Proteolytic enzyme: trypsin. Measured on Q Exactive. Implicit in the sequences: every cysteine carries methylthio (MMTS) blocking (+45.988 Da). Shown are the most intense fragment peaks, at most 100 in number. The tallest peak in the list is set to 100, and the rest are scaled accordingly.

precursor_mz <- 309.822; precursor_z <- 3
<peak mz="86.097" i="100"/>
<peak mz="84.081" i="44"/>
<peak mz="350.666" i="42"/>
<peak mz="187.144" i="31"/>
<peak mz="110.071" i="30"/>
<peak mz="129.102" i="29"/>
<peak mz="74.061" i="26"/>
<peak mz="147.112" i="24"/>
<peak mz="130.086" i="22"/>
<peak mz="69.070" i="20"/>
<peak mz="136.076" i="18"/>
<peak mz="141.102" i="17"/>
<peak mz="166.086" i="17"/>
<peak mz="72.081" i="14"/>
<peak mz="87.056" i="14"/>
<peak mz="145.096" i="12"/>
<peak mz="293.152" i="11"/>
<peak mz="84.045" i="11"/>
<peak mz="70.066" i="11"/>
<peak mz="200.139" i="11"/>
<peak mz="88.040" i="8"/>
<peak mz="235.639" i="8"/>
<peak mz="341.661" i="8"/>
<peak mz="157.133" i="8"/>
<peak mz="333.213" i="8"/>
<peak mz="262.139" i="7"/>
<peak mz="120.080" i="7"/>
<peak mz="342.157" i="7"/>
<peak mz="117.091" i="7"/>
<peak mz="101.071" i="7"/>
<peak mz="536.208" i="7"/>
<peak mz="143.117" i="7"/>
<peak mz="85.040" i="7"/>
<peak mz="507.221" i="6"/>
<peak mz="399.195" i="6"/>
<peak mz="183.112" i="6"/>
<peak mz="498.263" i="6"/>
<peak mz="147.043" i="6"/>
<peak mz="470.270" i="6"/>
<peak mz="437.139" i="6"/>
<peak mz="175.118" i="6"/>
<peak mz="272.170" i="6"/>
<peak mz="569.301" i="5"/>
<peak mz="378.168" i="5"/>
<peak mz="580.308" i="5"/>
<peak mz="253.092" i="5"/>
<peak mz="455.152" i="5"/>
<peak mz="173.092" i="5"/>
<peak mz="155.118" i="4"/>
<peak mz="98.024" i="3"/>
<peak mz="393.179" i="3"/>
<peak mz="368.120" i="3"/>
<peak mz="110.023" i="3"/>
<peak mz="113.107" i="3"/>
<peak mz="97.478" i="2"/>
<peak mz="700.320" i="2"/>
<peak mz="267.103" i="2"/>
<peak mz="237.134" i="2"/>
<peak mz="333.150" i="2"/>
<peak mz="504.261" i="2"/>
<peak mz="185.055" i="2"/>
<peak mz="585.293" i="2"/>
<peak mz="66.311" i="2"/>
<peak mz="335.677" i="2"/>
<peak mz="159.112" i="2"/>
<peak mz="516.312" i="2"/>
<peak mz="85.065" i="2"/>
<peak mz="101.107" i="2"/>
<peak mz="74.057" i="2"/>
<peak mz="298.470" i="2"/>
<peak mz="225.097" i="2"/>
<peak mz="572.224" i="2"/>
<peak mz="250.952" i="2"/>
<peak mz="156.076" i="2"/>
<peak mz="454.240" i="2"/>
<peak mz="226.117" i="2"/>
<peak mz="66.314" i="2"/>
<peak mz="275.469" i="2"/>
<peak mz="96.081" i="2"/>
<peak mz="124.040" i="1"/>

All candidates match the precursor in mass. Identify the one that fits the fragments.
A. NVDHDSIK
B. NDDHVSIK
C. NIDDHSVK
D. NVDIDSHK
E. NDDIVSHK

Choice C (NIDDHSVK). A count of matched b and y ions gives 2 for A, 2 for B, 9 for C, 2 for D and 4 for E.

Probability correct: 99%
Fragment assignments:
72.081 imm V
74.061 y1++
84.081 imm K-NH3
86.097 imm L/I
87.056 a1+
88.040 imm D
101.107 imm K
110.071 imm H
129.102 y1-H2O+
130.086 y1-NH3+
147.112 y1+
200.139 a2+
225.097 int HS
235.639 y4++
253.092 int DH
293.152 y5++
333.213 y3+
341.661 y6-H2O++
342.157 y6-NH3++
350.666 y6++
368.120 int DDH
455.152 int DDHS
470.270 y4+
585.293 y5+
700.320 y6+